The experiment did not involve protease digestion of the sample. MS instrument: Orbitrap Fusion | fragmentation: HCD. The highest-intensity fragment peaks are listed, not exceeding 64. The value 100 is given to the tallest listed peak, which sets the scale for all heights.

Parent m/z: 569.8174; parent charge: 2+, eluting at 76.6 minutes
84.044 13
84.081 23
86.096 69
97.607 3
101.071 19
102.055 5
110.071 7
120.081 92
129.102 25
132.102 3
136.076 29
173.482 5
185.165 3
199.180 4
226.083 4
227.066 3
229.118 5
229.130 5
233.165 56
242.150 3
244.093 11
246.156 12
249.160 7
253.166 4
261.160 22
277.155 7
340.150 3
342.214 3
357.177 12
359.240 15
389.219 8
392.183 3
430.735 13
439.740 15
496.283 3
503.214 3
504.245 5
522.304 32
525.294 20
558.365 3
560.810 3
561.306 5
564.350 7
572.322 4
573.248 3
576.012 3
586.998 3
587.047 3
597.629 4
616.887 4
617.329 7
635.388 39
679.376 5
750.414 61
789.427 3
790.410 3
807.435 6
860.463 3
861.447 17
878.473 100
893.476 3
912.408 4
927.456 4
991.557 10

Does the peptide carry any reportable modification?
No, none.

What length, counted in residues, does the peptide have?
A total of 9 residues.

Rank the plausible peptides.
FLQDLYLRA
Estimated probability: 0.99
Alternative assignments: nothing close

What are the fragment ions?
246.156  y_2
359.240  y_3
522.304  y_4
635.388  y_5
750.414  y_6
878.473  y_7
439.740  y_7++
991.557  y_8
496.283  y_8++
261.160  b_2
389.219  b_3
504.245  b_4
617.329  b_5
893.476  b_7
525.294  b_8++
229.130  y_2-NH3
342.214  y_3-NH3
860.463  y_7-H2O
861.447  y_7-NH3
430.735  y_7-H2O++
233.165  a_2
560.810  precursor-H2O++
561.306  precursor-NH3++
229.118  DL internal
242.150  LQ internal
244.093  QD internal
249.160  LY-CO internal
277.155  LY internal
357.177  LQD internal
392.183  DLY internal
84.044  imm Q-NH3
86.096  imm L/I
101.071  imm Q
120.081  imm F
136.076  imm Y

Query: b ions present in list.
b2, b3, b4, b5, b7 and b8.